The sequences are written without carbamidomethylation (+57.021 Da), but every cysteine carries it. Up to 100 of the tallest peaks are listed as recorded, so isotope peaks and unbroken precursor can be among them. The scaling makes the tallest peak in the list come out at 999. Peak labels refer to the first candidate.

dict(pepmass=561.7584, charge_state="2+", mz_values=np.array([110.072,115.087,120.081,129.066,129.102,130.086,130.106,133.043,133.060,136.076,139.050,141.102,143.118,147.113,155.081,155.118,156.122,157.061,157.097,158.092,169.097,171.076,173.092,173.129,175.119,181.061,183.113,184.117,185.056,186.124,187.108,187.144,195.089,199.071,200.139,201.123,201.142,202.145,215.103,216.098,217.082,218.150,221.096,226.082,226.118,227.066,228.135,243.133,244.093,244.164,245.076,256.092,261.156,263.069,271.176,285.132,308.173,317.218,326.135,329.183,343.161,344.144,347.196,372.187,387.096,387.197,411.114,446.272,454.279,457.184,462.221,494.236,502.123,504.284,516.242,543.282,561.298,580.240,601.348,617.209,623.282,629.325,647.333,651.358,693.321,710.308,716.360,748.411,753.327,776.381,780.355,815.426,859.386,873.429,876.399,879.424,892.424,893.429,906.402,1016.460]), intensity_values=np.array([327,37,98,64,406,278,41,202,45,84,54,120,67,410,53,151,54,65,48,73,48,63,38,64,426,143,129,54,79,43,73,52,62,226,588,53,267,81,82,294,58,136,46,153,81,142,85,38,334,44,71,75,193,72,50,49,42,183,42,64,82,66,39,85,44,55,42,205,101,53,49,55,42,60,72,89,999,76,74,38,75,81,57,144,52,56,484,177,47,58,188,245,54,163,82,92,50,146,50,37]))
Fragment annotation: 175.119 = y1 +R, 580.240 = y4 +EM(ox)E, 693.321 = y5 +I, 780.355 = y6 +S, 879.424 = y7 +V, 244.093 = b2 +NE, 343.161 = b3 +V, 543.282 = b5 +SI, 158.092 = y1-NH3, 387.197 = y3-CH4SO, 516.242 = y4-CH4SO, 629.325 = y5-CH4SO, 716.360 = y6-CH4SO, 815.426 = y7-CH4SO, 226.082 = b2-H2O, 227.066 = b2-NH3, 326.135 = b3-NH3, 216.098 = a2
Candidate peptides:
#1 NEVSIEM(ox)ER (confidence 0.99)
Modifications: oxidation on M7
Molecular formula: C44H75N13O19S
Calculated mass: 1121.5023 Da
Explained intensity: 25%
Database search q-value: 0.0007

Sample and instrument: Species in the dataset: Spodoptera frugiperda and Trichoplusia ni. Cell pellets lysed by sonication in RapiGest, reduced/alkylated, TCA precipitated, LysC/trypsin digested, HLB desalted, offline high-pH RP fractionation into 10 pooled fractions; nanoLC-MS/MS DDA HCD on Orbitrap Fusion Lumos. Recorded for this sample: strain: Sf21; material: cells; extract: tryptic peptides, high pH reversed-phase prefractionated; method: MaxQuant Andromeda peak list, HCD FTMS. Digestion protease: trypsin. Fragment m/z values are singly charged equivalents where a charge could be assigned, and as recorded otherwise.